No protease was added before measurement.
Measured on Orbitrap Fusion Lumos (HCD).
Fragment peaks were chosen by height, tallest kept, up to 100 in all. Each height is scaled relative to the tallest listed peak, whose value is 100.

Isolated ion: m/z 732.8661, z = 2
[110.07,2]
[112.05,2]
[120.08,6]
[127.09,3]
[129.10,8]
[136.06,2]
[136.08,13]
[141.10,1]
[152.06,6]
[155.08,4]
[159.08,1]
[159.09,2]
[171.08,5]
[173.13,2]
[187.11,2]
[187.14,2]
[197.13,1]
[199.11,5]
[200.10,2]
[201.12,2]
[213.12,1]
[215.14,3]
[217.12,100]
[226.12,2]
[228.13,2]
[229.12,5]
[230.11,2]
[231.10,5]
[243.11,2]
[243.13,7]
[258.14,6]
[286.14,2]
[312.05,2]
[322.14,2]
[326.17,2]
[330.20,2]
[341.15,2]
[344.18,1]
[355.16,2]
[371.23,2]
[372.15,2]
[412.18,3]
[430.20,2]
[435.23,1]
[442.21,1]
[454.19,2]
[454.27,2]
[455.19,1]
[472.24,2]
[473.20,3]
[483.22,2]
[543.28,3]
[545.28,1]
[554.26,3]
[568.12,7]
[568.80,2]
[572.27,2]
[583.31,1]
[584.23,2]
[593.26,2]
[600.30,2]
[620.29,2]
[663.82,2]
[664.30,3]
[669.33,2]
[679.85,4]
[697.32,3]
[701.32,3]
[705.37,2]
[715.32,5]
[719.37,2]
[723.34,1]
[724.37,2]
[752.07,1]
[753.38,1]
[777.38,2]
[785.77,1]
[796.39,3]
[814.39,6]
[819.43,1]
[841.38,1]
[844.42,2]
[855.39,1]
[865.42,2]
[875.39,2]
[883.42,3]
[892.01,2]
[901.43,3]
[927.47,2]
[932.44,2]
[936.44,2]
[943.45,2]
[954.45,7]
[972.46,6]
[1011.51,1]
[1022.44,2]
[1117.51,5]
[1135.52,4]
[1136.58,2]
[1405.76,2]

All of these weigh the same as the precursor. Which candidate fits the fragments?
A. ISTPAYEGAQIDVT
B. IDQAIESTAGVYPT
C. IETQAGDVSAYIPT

Answer: C (IETQAGDVSAYIPT).

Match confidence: 0.99
Marked peaks: 217.12 (y2); 330.20 (y3); 865.42 (y8); 243.13 (b2); 344.18 (b3); 472.24 (b4); 543.28 (b5); 600.30 (b6); 715.32 (b7); 814.39 (b8); 901.43 (b9); 972.46 (b10); 1135.52 (b11); 199.11 (y2-H2O); 326.17 (b3-H2O); 697.32 (b7-H2O); 796.39 (b8-H2O); 883.42 (b9-H2O); 954.45 (b10-H2O); 1117.51 (b11-H2O); 215.14 (a2); 159.08 (internal SA); 187.11 (internal VS); 200.10 (internal QA); 230.11 (internal TQ); 231.10 (internal ET); 258.14 (internal VSA); 322.14 (internal SAY); 372.15 (internal QAGD); 430.20 (internal ETQA); 435.23 (internal SAYI); 136.08 (immonium Y)